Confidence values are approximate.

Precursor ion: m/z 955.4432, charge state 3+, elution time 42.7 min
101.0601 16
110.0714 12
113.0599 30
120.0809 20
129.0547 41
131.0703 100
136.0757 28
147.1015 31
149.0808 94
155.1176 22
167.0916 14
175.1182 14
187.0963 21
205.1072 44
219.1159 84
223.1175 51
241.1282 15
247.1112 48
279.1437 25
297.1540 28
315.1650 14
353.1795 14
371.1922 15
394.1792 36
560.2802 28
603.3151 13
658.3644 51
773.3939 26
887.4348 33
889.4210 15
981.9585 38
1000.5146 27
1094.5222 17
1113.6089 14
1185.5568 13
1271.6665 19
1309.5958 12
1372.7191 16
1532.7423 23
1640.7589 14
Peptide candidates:
1) M[Oxidation]VFTSSADGGSYIC[Carbamidomethyl]TGTLLNN[Deamidated]GNSPKR 90%
Modifications: oxidation on M1, carbamidomethylation on C14 and deamidation on N21
Intensity explained: 39%
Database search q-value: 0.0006
Fragment matches:
120.0809,Imm-F
136.0757,Imm-Y
175.1182,y1+
219.1159,a2+
247.1112,b2+
394.1792,b3+
658.3644,y6+
773.3939,y7+
887.4348,y8+
1000.5146,y9+
1113.6089,y10+
1185.5568,y23++
1271.6665,y12+
1309.5958,y25++
1372.7191,y13+
1532.7423,y14+

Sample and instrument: Enzyme used for proteolysis: trypsin. Data were collected with HCD fragmentation on Q Exactive.